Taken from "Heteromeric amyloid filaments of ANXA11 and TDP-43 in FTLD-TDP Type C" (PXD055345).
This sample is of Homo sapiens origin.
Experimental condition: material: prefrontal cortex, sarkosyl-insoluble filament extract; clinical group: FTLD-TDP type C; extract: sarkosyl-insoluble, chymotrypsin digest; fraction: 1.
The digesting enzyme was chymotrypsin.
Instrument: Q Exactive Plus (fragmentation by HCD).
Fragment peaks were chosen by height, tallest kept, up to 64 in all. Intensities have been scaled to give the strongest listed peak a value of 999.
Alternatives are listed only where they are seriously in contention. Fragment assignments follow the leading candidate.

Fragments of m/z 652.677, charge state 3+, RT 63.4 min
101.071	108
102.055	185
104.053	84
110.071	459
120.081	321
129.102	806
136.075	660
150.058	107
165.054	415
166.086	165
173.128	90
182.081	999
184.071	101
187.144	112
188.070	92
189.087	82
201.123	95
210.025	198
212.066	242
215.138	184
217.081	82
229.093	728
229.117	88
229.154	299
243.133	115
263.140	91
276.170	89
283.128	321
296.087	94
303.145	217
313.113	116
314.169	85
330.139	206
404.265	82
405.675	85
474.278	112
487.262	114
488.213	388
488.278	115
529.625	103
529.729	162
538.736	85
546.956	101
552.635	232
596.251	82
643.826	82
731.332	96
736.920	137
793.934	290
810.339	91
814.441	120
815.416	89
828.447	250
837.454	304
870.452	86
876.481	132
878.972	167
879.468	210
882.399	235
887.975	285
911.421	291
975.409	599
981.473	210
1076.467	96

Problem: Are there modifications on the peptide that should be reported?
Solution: None.

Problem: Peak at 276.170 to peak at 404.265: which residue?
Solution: The residue matching the gap of 128.095 is lysine (K), residue mass 128.095.

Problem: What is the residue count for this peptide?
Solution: A total of 17 residues.

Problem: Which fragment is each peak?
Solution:
mz,ion
182.08,y(1)
283.13,y(2)
882.40,y(8)
981.47,y(9)
276.17,b(2)
404.27,b(3)
876.48,b(7)
488.28,b(8)^2
736.92,b(13)^2
793.93,b(14)^2
837.45,b(15)^2
887.98,b(16)^2
828.45,b(15)-H2O^2
878.97,b(16)-H2O^2
879.47,b(16)-NH3^2
102.06,imm. E
120.08,imm. F
136.08,imm. Y

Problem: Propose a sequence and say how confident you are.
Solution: KFKTIEEVVGRANNSTY (99%)